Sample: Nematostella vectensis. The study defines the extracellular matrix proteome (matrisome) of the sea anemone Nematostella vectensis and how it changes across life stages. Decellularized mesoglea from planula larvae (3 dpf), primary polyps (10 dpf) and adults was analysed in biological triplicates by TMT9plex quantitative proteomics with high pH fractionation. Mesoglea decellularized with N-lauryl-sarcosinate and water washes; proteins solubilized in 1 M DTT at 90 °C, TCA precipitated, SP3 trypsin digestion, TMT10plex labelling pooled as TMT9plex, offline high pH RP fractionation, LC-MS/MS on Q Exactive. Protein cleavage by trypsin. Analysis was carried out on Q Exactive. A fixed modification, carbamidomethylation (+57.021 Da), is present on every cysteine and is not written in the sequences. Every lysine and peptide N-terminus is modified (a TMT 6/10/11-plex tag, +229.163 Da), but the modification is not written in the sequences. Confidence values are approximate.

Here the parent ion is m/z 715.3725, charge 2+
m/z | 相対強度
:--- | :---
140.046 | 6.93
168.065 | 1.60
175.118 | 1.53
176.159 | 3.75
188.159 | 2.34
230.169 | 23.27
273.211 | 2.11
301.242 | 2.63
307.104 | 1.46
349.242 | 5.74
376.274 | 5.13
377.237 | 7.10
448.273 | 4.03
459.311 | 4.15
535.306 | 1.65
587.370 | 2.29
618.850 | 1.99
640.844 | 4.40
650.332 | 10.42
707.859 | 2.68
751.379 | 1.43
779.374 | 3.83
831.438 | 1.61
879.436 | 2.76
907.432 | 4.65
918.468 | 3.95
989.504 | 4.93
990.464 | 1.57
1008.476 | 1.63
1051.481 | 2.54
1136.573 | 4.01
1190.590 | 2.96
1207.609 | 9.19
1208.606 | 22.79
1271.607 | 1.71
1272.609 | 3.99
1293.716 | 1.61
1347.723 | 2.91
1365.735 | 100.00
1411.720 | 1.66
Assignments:
| m/z | ion |
|---|---|
| 376.274 | y1 +K |
| 377.237 | b1 +F |
| 448.273 | b2 +A |
| 535.306 | b3 +S |
| 650.332 | b4 +D |
| 779.374 | b5 +E |
| 907.432 | b6 +Q |
| 459.311 | y2-CH4SO |
| 587.370 | y3-CH4SO |
| 831.438 | y5-CH4SO |
| 918.468 | y6-CH4SO |
| 989.504 | y7-CH4SO |
| 990.464 | b7-CH4SO |
| 349.242 | a1 |
| 751.379 | a5 |
| 879.436 | a6 |
| 230.169 | cleaved tag |
Peptide: FASDEQM(ox)K (confidence 0.99)
Modifications: oxidation on M7
Elemental formula: C56[13C]8H102N12[15N]2O20S
Precursor error: -1.4 ppm
Intensity explained: 32%
Cleavages seen: 7 of 7
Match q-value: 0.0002
Neutral mass: 1428.730 Da
Order taken from the database: none